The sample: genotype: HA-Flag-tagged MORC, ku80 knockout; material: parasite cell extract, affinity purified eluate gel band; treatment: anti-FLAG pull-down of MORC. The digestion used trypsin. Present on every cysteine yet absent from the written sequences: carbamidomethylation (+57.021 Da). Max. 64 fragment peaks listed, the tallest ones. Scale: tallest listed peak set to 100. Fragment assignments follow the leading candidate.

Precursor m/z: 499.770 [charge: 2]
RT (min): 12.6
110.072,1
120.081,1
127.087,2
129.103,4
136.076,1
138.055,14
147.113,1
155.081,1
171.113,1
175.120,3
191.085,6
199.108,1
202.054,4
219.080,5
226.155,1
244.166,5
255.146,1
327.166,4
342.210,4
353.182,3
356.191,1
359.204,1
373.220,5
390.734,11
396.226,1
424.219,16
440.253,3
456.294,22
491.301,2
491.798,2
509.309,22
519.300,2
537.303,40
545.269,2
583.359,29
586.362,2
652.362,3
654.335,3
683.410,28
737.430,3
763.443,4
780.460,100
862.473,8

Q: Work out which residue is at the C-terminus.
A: Residue: lysine (K).

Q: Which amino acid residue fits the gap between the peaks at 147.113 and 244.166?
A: Delta = 97.053; match: proline (P) (residue mass 97.053).

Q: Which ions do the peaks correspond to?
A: y8 at 780.46, int(PPSAAL) at 537.30, y7 at 683.41, int(PPSAA) at 424.22, y8^2 at 390.73, a2 at 191.09, y2 at 244.17, b2 at 219.08, y7^2 at 342.21, int(PSAA) at 327.17, y1-H2O at 129.10, y8-NH3 at 763.44, int(PPSA) at 353.18, int(PSAAL) at 440.25, y6 at 586.36, y2-H2O at 226.16, b2-CH4SO at 155.08, y1 at 147.11

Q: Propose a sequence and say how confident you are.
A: AM[+15.9949]PPSAALPK - firm

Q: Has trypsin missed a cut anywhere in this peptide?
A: None were missed.

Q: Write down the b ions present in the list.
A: b2.

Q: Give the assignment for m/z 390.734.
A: The signal at m/z 390.734 is annotated y8^2: the last 8 residues (PPSAALPK), charge 2+.